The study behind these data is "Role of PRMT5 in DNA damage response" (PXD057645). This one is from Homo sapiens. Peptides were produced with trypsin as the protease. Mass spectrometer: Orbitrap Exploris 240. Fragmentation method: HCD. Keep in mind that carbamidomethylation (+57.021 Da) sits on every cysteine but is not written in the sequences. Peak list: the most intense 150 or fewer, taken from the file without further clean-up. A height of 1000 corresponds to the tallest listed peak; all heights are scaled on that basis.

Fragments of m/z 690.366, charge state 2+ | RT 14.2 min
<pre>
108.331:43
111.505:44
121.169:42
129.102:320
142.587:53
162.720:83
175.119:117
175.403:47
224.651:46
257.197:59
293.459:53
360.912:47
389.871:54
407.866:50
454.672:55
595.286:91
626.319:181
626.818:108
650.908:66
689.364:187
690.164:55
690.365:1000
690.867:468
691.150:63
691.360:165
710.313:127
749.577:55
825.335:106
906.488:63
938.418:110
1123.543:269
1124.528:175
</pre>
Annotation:
* 175.119 = y1
* 257.197 = b2
* 595.286 = y4
* 626.319 = y10²⁺
* 626.818 = y10²⁺ iso1
* 690.365 = precursor²⁺
* 690.867 = precursor²⁺ iso1
* 710.313 = y5
* 825.335 = y6
* 938.418 = y7
* 1123.543 = y9
Peptide: KKGKLDDYQER (confidence 99%)
Elemental formula: C59H98N18O20 | Calculated mass: 1378.7205 Da | Neutral mass: 1378.717 Da